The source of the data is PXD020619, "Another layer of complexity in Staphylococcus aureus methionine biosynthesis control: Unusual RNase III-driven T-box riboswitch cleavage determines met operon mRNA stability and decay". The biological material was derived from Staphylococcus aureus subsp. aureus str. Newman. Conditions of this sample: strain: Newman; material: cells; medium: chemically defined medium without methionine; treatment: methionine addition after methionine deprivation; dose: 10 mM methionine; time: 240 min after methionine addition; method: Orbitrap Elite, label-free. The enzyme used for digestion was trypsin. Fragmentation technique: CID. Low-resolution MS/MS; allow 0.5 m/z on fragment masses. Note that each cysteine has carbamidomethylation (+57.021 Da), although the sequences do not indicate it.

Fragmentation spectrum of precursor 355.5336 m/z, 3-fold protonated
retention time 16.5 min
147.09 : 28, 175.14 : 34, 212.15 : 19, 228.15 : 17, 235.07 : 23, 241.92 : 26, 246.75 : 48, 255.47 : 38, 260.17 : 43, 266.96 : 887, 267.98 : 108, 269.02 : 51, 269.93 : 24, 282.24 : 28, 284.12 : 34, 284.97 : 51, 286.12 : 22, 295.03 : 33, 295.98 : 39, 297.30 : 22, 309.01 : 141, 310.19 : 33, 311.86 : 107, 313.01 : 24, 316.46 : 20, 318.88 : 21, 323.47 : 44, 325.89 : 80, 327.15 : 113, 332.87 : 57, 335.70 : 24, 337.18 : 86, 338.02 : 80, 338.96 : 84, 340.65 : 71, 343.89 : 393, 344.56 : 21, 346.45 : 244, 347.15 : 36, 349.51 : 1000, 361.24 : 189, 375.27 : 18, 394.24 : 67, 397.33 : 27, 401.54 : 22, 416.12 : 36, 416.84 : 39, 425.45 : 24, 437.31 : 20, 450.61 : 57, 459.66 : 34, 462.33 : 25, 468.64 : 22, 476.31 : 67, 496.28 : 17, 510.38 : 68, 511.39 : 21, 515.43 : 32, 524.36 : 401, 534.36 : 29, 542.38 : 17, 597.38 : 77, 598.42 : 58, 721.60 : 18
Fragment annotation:
y1 147.09
y2 260.17
y3 397.33
y4 510.38
y6^2+ 361.24
b3 343.89
b3-NH3 327.15
precursor-H2O^3+ 349.51
y4 M+1 511.39
Suggested sequence: QSQPNIHIK
Estimated confidence: 0.99
Other possibilities: n/a
Modifications: none
Theoretical neutral mass: 1063.5774 Da
Precursor mass error: +1.4 ppm
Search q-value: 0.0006
Species: Staphylococcus aureus
Precursor neutral mass: 1063.579 Da